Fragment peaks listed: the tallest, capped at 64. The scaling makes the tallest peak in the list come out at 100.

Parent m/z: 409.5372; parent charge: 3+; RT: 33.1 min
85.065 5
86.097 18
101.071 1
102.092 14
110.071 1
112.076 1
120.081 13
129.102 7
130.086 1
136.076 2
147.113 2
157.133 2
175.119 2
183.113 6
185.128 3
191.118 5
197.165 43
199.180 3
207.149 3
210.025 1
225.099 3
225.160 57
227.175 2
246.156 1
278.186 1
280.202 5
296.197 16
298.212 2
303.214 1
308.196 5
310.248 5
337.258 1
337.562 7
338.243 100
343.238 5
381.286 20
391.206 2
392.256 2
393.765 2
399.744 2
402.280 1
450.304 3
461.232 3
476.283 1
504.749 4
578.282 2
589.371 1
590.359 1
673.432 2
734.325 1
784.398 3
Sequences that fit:
1. AFSHAQYFQK: 0.90
Mods: none
Molecular formula: C58H79N15O15
Explained intensity: 11%
Backbone bonds with an ion: 5 of 9
Taxon: Homo sapiens
Observed mass: 1225.590 Da
Order not fixed by the main ion series: A5-Q9
Peak annotations:
Q immonium	101.071
H immonium	110.071
F immonium	120.081
y1-H2O	129.102
y1-NH3	130.086
Y immonium	136.076
y1	147.113
a2	191.118
y7++	461.232
y8++	504.749
y9++	578.282
y6	784.398

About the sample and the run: The sample comes from Homo sapiens. The study asks how the E3 ubiquitin ligase SMURF2 binds, ubiquitinates and regulates the transcriptional corepressor KAP1. FLAG-KAP1 was co-expressed in HEK293T cells with wild-type SMURF2, catalytically inactive SMURF2 (CG) or an empty MYC vector. FLAG-KAP1 complexes were immunoprecipitated and analysed by mass spectrometry to define the KAP1 interactome and its ubiquitination. Conditions of this sample: strain: HEK293T; material: cells; genotype: FLAG-KAP1 overexpression. Protease for the digest: trypsin. Spectra were recorded on Q Exactive using HCD fragmentation.